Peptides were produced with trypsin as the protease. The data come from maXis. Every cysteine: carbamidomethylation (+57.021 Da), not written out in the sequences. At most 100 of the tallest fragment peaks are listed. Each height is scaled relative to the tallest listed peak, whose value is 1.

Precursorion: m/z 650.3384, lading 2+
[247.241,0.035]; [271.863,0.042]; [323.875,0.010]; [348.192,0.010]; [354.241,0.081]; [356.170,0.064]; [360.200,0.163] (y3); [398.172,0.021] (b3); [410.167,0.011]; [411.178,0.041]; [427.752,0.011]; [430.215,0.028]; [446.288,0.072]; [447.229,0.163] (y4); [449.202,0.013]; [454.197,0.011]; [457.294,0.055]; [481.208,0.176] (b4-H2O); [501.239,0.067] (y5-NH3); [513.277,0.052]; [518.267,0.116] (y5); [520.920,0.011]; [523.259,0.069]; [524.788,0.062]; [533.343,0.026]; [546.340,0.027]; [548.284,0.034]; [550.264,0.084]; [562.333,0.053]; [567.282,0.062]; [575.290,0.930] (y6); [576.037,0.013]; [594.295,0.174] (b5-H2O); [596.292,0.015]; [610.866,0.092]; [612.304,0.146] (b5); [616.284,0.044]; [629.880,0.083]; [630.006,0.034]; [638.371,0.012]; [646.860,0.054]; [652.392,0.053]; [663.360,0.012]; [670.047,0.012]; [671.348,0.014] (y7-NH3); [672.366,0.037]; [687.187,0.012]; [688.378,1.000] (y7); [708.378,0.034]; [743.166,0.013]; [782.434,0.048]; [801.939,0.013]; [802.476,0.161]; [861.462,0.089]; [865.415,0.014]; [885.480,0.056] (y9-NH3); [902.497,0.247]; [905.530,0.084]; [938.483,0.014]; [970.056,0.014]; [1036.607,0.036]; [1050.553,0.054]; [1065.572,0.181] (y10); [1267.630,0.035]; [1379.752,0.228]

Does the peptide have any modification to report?
No, none to report.

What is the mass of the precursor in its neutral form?
(m/z − 1.00728) × 2 = 1298.662 Da.

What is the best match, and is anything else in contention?
* AYYTLIGASGQR (99%)

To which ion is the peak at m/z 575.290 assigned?
Ion y6 is the peak at m/z 575.290: the last 6 residues (GASGQR), charge 1+.

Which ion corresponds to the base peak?
That peak, m/z 688.378, is y7: the last 7 residues (IGASGQR), charge 1+.

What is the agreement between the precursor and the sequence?
The calculated m/z equals 650.3382; accordingly, the error equals +0.3 ppm.